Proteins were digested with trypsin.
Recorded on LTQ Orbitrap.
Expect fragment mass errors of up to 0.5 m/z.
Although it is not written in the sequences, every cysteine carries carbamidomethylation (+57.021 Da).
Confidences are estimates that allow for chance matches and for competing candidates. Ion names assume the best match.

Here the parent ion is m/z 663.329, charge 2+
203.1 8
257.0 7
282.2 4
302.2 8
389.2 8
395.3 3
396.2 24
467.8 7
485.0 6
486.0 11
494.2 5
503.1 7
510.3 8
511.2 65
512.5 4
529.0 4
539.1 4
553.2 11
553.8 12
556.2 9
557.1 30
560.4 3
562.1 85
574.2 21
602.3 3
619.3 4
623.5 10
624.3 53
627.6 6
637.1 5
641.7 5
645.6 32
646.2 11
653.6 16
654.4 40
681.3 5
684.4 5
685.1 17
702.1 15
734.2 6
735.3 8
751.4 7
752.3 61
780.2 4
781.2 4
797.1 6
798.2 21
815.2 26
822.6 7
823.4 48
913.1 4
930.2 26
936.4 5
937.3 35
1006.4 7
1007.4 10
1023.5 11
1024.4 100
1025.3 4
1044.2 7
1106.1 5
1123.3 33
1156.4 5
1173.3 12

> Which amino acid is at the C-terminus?
K = lysine.

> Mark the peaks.
y2 = 282.2 | y3 = 396.2 | y4 = 511.2 | y5 = 624.3 | y6 = 752.3 | y7 = 823.4 | y8 = 937.3 | y9 = 1024.4 | y10 = 1123.3 | y10²⁺ = 562.1 | b2 = 203.1 | b4 = 389.2 | b5 = 503.1 | b6 = 574.2 | b7 = 702.1 | b8 = 815.2 | b9 = 930.2 | b10 = 1044.2 | b11 = 1173.3 | y6-H2O = 734.2 | y6-NH3 = 735.3 | y9-H2O = 1006.4 | y9-NH3 = 1007.4 | y10-H2O²⁺ = 553.2 | b5-H2O = 485.0 | b5-NH3 = 486.0 | b6-H2O = 556.2 | b6-NH3 = 557.1 | b7-NH3 = 685.1 | b8-H2O = 797.1 | b8-NH3 = 798.2 | b11-NH3 = 1156.4 | p-H2O²⁺ = 654.4 | y9 iso1 = 1025.3

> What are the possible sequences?
AMVSNAQLDNEK(+6.02)
Confidence: confident

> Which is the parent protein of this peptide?
Leucine-rich repeat flightless-interacting protein 1 (Lrrfip1, Q3UZ39), residues 118 to 129 (shared; other genes: 1).

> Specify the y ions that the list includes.
y2, y3, y4, y5, y6, y7, y8, y9 and y10.

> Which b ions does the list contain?
b2, b4, b5, b6, b7, b8, b9, b10 and b11.